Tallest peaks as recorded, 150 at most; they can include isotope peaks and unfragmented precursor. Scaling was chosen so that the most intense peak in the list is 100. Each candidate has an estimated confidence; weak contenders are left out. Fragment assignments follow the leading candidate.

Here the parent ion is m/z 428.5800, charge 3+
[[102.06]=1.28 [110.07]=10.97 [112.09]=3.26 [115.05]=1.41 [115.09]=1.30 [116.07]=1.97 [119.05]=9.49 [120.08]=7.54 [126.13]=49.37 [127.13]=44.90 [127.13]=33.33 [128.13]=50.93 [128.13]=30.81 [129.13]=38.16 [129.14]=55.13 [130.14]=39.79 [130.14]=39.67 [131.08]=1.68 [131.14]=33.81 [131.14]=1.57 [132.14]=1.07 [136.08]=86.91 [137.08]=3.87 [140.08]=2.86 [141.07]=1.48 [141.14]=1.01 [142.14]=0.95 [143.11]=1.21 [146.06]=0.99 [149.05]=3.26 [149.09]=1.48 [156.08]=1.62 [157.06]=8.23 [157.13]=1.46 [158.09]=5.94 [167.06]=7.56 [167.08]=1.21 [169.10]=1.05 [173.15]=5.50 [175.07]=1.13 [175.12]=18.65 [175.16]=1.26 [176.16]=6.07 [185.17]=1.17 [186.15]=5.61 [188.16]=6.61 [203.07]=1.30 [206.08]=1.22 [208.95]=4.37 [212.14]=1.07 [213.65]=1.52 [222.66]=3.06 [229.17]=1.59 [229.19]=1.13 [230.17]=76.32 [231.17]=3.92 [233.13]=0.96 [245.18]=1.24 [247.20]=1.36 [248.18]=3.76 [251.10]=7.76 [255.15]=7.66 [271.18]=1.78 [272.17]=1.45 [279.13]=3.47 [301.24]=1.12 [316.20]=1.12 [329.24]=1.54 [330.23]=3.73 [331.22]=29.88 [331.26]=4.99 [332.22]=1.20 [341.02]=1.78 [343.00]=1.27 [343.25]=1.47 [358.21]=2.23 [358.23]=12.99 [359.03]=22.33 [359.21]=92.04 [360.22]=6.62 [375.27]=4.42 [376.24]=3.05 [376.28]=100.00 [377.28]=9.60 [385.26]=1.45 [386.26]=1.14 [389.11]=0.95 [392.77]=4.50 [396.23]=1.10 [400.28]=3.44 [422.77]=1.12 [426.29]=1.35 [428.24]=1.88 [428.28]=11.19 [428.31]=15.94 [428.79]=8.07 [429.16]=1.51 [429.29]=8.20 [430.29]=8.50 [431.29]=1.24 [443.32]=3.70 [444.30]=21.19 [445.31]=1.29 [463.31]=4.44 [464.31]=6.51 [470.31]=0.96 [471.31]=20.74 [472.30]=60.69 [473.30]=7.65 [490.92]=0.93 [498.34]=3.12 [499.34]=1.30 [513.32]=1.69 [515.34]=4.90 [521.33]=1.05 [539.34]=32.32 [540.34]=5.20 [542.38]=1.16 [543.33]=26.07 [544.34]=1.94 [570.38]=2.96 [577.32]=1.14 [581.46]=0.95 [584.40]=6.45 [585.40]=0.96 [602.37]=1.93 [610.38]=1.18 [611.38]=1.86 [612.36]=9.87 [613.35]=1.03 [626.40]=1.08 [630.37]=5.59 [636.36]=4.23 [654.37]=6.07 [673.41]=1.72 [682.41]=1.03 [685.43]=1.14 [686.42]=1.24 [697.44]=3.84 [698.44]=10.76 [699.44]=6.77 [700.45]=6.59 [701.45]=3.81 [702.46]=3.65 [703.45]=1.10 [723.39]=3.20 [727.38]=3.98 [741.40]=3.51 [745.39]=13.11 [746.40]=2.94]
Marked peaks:
376.28 y1
359.21 b1
136.08 Y immonium
230.17 intact tag
472.30 b2
129.14 reporter ion
128.13 reporter ion
126.13 reporter ion
127.13 reporter ion
130.14 reporter ion
130.14 reporter ion
129.13 reporter ion
131.14 reporter ion
127.13 reporter ion
539.34 y2
128.13 reporter ion
331.22 a1
543.33 b3
444.30 a2
745.39 b5
612.36 b4-H2O
377.28 y1 13C
473.30 b2 13C
360.22 b1 13C
654.37 y3
630.37 b4
540.34 y2 13C
515.34 a3
636.36 y3-H2O
727.38 b5-H2O
231.17 intact tag 13C
137.08 Y immonium 13C
741.40 y4
723.39 y4-H2O
746.40 b5 13C
544.34 b3 13C
602.37 a4
131.14 reporter ion
203.07 internal SD
445.31 a2 13C
102.06 E immonium
332.22 a1 13C
175.07 internal SD-CO
132.14 reporter ion 13C
521.33 y2-H2O
613.35 b4-H2O 13C
Match: [+229.1629]-EIASDYK[+229.1629]
Reliability: very strong
Next best: none
Mods: a TMT 6/10/11-plex tag on the N-terminus and a TMT 6/10/11-plex tag on K7; Molecular formula: C52[13C]8H96N10[15N]2O18; Calculated mass: 1282.7175 Da; Error: +0.6 ppm; Intensity explained: 72%; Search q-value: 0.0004; From protein: Nebulin (Neb, A0A571BF58); Measured neutral mass: 1282.718 Da

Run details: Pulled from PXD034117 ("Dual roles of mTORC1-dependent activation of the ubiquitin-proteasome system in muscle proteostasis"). The origin of the sample is Mus musculus. Conditions of this sample: material: skeletal muscle. Protein digestion was performed with trypsin. The data come from Q Exactive HF.